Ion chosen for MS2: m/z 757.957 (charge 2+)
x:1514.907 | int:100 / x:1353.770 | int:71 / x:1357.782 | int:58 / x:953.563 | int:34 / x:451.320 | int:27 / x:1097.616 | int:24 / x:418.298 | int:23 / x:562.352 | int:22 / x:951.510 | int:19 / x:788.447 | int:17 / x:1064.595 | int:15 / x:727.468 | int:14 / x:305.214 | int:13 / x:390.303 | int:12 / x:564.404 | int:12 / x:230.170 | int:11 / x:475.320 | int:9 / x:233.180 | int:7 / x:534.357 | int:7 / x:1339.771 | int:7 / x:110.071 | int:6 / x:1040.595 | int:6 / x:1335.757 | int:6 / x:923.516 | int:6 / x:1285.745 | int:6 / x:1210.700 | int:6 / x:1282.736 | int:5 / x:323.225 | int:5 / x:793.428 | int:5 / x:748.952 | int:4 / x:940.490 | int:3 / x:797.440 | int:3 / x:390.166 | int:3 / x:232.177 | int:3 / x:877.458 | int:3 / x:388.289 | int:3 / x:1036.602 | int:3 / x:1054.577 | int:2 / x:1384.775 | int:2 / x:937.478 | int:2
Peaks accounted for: intact tag (305.214), int(PEY) (390.166), a(1) (390.303), b(1) (418.298), y(1) (451.320), b(2) (475.320), a(3) (534.357), b(3) (562.352), y(2) (564.404), y(3) (727.468), precursor-H2O^2 (748.952), b(5) (788.447), a(6) (923.516), b(6) (951.510), y(5) (953.563), a(7) (1036.602), y(6) (1040.595), b(7) (1064.595), y(7) (1097.616), precursor (1514.907)
Best match: [TMTpro]-IGSPEYIK[TMTpro], high, 99%
Modified residues: a TMTpro tag on the N-terminus and a TMTpro tag on K8 | Molecular formula: C58[13C]14H117N11[15N]4O19 | Monoisotopic mass: 1513.9001 Da | Bond coverage: 6 of 7 | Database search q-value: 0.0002 | Source protein: EGF-like repeat and discoidin I-like domain-containing protein 3 (Edil3, A6I4M7) | Protein positions: 236-243 | Taxon: Rattus norvegicus | Measured neutral mass: 1513.899 Da

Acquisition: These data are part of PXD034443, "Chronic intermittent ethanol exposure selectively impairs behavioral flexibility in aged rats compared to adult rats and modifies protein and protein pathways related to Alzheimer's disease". In terms of species, the sample is from Rattus norvegicus. Sample details: material: hippocampus; time: aged (70 weeks old at start); tmt mix: ethanol gavage and water gavage rats; fraction: 7. Enzymatic digestion was performed using trypsin. The data come from Q Exactive HF.